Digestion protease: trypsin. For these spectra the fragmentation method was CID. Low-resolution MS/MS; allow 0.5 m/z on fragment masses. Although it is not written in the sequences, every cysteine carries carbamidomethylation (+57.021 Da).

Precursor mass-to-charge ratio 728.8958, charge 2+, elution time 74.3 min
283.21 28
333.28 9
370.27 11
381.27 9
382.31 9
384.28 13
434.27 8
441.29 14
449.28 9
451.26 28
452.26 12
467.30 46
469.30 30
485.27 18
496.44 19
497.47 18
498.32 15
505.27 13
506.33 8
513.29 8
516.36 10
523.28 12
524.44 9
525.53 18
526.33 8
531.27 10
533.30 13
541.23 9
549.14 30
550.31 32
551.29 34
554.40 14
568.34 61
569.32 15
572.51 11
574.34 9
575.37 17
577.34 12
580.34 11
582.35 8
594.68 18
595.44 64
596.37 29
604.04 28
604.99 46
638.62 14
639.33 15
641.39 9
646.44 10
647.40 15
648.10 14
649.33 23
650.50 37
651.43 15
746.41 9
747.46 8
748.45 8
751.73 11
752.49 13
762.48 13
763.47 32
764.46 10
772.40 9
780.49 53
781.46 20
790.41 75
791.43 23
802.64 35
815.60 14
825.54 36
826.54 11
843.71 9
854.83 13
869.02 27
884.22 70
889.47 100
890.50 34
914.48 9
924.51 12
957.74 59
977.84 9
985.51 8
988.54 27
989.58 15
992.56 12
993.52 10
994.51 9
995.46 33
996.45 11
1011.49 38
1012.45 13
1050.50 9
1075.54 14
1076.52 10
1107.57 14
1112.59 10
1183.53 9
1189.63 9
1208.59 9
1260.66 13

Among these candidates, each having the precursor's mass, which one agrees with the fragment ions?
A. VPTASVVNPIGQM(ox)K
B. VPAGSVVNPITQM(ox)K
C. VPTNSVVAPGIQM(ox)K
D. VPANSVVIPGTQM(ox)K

Answer: D (VPANSVVIPGTQM(ox)K). b and y ions matched in the spectrum: 3 for A, 4 for B, 3 for C and 13 for D.

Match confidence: confident, 99%
Annotation:
m/z 382.31: b4
m/z 441.29: a5
m/z 451.26: b5-H2O
m/z 469.30: b5
m/z 505.27: y4-H2O
m/z 523.28: y4
m/z 550.31: b6-H2O
m/z 551.29: b6-NH3
m/z 568.34: b6
m/z 569.32: b6 M+1
m/z 580.34: y5
m/z 582.35: b12++
m/z 595.44: y11++
m/z 762.48: b8-H2O
m/z 763.47: b8-NH3
m/z 764.46: b8-NH3 M+1
m/z 772.40: y7-H2O
m/z 780.49: b8
m/z 781.46: b8 M+1
m/z 790.41: y7
m/z 791.43: y7 M+1
m/z 889.47: y8
m/z 890.50: y8 M+1
m/z 988.54: y9
m/z 989.58: y9 M+1
m/z 1075.54: y10
m/z 1076.52: y10 M+1
m/z 1189.63: y11
m/z 1260.66: y12